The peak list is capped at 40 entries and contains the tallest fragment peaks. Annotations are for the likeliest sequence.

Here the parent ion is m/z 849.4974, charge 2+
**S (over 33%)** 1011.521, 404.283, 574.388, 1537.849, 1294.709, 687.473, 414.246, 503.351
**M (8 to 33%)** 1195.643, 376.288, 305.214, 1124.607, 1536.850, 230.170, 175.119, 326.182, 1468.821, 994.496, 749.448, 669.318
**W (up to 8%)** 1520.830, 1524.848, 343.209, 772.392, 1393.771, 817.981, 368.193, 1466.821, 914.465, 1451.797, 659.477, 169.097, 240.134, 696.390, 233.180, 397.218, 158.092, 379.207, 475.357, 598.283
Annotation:
| m/z | ion |
|---|---|
| 175.119 | y1 |
| 343.209 | y3 |
| 414.246 | y4 |
| 772.392 | y8 |
| 914.465 | y10 |
| 1011.521 | y11 |
| 1124.607 | y12 |
| 1195.643 | y13 |
| 1294.709 | y14 |
| 404.283 | b1 |
| 503.351 | b2 |
| 574.388 | b3 |
| 687.473 | b4 |
| 158.092 | y1-NH3 |
| 326.182 | y3-NH3 |
| 397.218 | y4-NH3 |
| 994.496 | y11-NH3 |
| 376.288 | a1 |
| 475.357 | a2 |
| 659.477 | a4 |
| 169.097 | int PA |
| 240.134 | int PAA |
| 368.193 | int PAAGA |
| 305.214 | intact tag |
Likeliest peptide: (tmtpro)-VVALPAAGATEAPAR (firm, 99%)
Mods: a TMTpro tag on the N-terminus; Calculated monoisotopic mass: 1696.9797 Da; Explained intensity: 77%; Cleavages seen: 9 of 14; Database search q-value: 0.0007; Precursor neutral mass: 1696.980 Da; Specificity: one end was not made by the enzyme; Order not shown by the fragments: G8-E11, P13-A14

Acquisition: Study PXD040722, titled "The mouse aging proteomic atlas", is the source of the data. The sample was obtained from Mus musculus. Enzyme used for proteolysis: trypsin. Acquisition was done on Orbitrap Fusion Lumos.